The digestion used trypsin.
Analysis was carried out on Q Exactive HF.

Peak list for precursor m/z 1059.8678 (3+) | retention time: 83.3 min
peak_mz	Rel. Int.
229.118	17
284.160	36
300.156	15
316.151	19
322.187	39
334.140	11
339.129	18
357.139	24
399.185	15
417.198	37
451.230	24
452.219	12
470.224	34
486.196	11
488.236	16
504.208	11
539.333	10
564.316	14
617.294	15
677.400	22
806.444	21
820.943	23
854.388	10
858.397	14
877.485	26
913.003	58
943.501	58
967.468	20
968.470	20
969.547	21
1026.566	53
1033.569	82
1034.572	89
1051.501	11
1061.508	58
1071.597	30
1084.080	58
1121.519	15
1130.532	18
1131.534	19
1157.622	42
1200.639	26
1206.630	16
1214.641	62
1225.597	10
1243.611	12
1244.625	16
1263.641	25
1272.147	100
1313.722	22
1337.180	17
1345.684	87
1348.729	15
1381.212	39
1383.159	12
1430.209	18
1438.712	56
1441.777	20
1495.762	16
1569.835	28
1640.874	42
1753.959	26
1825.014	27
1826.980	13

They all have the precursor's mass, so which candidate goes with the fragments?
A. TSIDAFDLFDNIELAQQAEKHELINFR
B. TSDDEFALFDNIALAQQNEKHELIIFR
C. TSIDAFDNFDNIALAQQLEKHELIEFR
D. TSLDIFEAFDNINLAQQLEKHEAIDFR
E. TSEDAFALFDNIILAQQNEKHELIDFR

Answer C: TSIDAFDNFDNIALAQQLEKHELIEFR. Tally of matched b and y ions: 8 for A, 1 for B, 28 for C, 4 for D and 1 for E.

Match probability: 99%
Peak annotations: int ID at 229.118 | b3-H2O at 284.160 | int IDA at 300.156 | int SID at 316.151 | y2 at 322.187 | int DAF at 334.140 | b4-H2O at 399.185 | b4 at 417.198 | y3 at 451.230 | b5-H2O at 470.224 | b5 at 488.236 | y4 at 564.316 | b6-H2O at 617.294 | y5 at 677.400 | y6 at 806.444 | y13^2+ at 820.943 | y14^2+ at 877.485 | y15^2+ at 913.003 | y7 at 943.501 | y16^2+ at 969.547 | y17^2+ at 1026.566 | y8 at 1071.597 | y18^2+ at 1084.080 | y19^2+ at 1157.622 | y9 at 1200.639 | y20^2+ at 1214.641 | y21-NH3^2+ at 1263.641 | y21^2+ at 1272.147 | y10 at 1313.722 | y22-NH3^2+ at 1337.180 | y22^2+ at 1345.684 | y23^2+ at 1381.212 | y24-NH3^2+ at 1430.209 | y24^2+ at 1438.712 | y11 at 1441.777 | y12 at 1569.835 | y13 at 1640.874 | y14 at 1753.959 | y15 at 1825.014